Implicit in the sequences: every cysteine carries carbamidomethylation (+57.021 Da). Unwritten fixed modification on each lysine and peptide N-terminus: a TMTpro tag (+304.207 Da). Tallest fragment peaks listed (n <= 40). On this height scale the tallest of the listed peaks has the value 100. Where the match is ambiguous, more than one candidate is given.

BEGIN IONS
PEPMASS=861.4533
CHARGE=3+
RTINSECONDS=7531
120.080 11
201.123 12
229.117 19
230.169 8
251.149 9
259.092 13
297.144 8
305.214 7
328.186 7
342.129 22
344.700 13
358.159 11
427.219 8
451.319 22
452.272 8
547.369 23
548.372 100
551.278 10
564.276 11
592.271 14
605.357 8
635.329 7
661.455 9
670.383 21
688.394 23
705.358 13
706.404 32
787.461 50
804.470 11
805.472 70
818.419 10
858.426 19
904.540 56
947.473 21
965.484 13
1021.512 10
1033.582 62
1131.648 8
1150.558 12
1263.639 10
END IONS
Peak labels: intact tag at 305.214, y5 at 551.278, b3 at 635.329, b7-H2O at 947.473, b7 at 965.484, y9 at 1021.512, y10 at 1150.558, y11 at 1263.639
Leading candidate: NSEATSALAGLLEEEVLSTTSR (90%)
Precursor mass error: -1.0 ppm; Matched intensity: 11%; Cleavages seen: 6 of 21; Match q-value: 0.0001; From protein: WD repeat-containing protein 35 (Wdr35, Q8BND3); Position in protein: 997-1018; Species: Mus musculus; Order not shown by the fragments: N1-E3, A4-A7, L8-L11, E14-L17, S18-R22
Probable second peptide in the scan: AAGTTVVEVEEIVDIGSFAPEDIHIPK [z=4] - y1 at 451.319, y2 at 548.372, b4 at 605.357, y3 at 661.455, b5 at 706.404, b6 at 805.472, b7 at 904.540, b8 at 1033.582

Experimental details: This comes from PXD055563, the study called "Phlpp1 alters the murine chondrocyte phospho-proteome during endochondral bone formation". The sample analysed here came from Mus musculus. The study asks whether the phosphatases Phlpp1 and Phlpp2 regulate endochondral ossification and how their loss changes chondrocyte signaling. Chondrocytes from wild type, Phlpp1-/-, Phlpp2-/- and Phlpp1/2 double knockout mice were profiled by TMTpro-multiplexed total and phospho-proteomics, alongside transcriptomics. Sample conditions: material: chondrocytes; extract: total protein (unenriched); fraction: 10. Peptides were generated by digestion with trypsin. Note that the instrument was Orbitrap Fusion Lumos.